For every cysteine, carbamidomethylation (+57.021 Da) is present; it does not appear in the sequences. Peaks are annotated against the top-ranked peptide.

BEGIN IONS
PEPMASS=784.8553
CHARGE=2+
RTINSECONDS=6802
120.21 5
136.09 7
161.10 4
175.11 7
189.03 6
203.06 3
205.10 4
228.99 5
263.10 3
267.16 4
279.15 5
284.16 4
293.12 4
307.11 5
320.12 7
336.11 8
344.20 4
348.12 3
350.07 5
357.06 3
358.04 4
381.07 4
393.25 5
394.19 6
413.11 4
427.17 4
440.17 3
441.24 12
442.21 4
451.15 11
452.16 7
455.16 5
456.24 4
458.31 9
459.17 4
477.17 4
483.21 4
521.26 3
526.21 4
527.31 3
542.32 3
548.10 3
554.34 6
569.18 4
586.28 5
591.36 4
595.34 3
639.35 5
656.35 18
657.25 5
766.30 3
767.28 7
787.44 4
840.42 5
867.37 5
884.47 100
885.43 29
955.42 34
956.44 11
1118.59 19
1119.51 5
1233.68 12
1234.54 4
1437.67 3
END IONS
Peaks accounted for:
884.47: y7
955.42: y8
885.43: y7 iso1
1118.59: y9
656.35: y5
1233.68: y10
441.24: y3-NH3
956.44: y8 iso1
451.15: b4
458.31: y3
336.11: b3
136.09: imm(Y)
175.11: y1
189.03: b2
394.19: y6 2+
867.37: y7-NH3
1119.51: y9 iso1
639.35: y5-NH3
586.28: a5
120.21: imm(F)
442.21: y3-NH3 iso1
344.20: y2-NH3
1234.54: y10 iso1
459.17: y3 iso1
787.44: y6
161.10: a2
440.17: y3-H2O
1437.67: y12
542.32: y4-NH3
Proposed peptide: MGFDYAPMPTPWR 99%
Modifications: none
Elemental formula: C73H101N17O18S2
Calculated monoisotopic mass: 1567.6952 Da
Error: +0.5 ppm
Bonds covered: 10 of 12
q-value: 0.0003
Precursor neutral mass: 1567.696 Da
Order taken from the database: P9-T10, P11-W12

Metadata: Sample organism: Solanum lycopersicum. Experimental condition: strain: Micro-Tom; material: fruit plastoglobules. Peptides were produced with trypsin as the protease. Recorded on Orbitrap Exploris 480. Fragment m/z values are accurate only to about 0.5.